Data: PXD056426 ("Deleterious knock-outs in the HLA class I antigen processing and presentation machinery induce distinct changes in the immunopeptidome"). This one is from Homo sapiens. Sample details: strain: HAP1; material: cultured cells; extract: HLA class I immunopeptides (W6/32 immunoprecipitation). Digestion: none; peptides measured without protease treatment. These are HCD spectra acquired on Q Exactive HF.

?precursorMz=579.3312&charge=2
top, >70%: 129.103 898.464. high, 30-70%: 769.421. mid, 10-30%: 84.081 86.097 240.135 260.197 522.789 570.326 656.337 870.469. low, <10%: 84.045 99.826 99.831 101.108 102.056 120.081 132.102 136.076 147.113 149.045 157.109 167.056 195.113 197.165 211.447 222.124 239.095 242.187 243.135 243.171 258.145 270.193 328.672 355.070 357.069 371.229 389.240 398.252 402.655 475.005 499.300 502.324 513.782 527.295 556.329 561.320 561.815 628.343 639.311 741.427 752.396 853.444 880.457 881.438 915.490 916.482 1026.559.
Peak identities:
132.102: y1 +L
260.197: y2 +K
389.240: y3 +E
502.324: y4 +L
270.193: b2 +RL
398.252: b3 +Q
527.295: b4 +E
656.337: b5 +E
328.672: b5++
769.421: b6 +L
898.464: b7 +E
1026.559: b8 +K
513.782: b8++
242.187: y2-H2O
243.171: y2-NH3
371.229: y3-H2O
639.311: b5-NH3
752.396: b6-NH3
880.457: b7-H2O
881.438: b7-NH3
499.300: a4
628.343: a5
741.427: a6
870.469: a7
570.326: precursor-H2O++
240.135: int(EK-H2O)
243.135: int(EL)
258.145: int(EK)
84.045: imm. E-H2O
84.081: imm. K-NH3
86.097: imm. L/I
101.108: imm. K
102.056: imm. E
Proposed sequence: RLQEELEKL, near certain, 99%
PTMs: none
Elemental formula: C50H88N14O17
Share of listed intensity explained: 67%
Bond coverage: 7 of 8
Observed mass: 1156.648 Da
Order not shown by the fragments: R1-L2